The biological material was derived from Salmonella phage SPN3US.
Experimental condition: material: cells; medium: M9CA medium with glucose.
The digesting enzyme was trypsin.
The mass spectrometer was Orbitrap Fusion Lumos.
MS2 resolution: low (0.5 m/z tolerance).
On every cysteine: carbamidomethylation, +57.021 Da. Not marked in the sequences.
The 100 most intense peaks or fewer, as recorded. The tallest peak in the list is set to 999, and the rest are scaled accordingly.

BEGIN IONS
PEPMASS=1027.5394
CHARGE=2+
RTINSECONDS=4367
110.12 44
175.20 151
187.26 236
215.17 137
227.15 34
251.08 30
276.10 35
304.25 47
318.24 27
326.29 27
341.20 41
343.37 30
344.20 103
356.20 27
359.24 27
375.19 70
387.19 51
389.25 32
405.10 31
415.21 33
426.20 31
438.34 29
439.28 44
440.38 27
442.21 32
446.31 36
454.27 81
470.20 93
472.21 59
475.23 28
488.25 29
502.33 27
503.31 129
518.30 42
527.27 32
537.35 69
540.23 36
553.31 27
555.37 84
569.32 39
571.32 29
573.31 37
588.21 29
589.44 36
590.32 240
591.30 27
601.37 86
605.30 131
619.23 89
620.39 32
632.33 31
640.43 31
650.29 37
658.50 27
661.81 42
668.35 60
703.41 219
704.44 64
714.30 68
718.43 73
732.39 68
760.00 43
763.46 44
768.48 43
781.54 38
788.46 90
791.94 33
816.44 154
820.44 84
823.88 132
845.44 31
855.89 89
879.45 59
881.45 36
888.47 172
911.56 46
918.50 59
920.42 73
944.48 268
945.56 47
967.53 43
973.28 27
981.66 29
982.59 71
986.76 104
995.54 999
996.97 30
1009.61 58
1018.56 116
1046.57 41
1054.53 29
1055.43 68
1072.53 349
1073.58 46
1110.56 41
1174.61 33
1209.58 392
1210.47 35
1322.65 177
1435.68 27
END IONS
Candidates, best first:
1. TIEAGM[Oxidation]ILHQQLLSGAAER, firm
Theoretical neutral mass: 2053.0626 Da | Precursor mass error: +0.8 ppm | Cleavages seen: 17 of 18 | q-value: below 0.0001 | Order not shown by the fragments: T1-I2
Assigned peaks: 110.12: immonium H, 175.20: y1, 187.26: a2, 215.17: b2, 304.25: y2, 326.29: b3-H2O, 344.20: b3, 375.19: y3, 387.19: a4, 415.21: b4, 446.31: y4, 454.27: b5-H2O, 472.21: b5, 503.31: y5, 573.31: y6-NH3, 590.32: y6, 601.37: b6-H2O, 605.30: y11^2, 619.23: b6, 620.39: b6 iso1, 661.81: y12^2, 703.41: y7, 714.30: b7-H2O, 718.43: y13^2, 732.39: b7, 791.94: y14^2, 816.44: y8, 820.44: y15^2, 845.44: b8, 855.89: y16^2, 944.48: y9, 945.56: y9 iso1, 982.59: b9, 1018.56: precursor-H2O^2, 1054.53: y10-H2O, 1072.53: y10, 1073.58: y10 iso1, 1110.56: b10, 1209.58: y11, 1210.47: y11 iso1, 1322.65: y12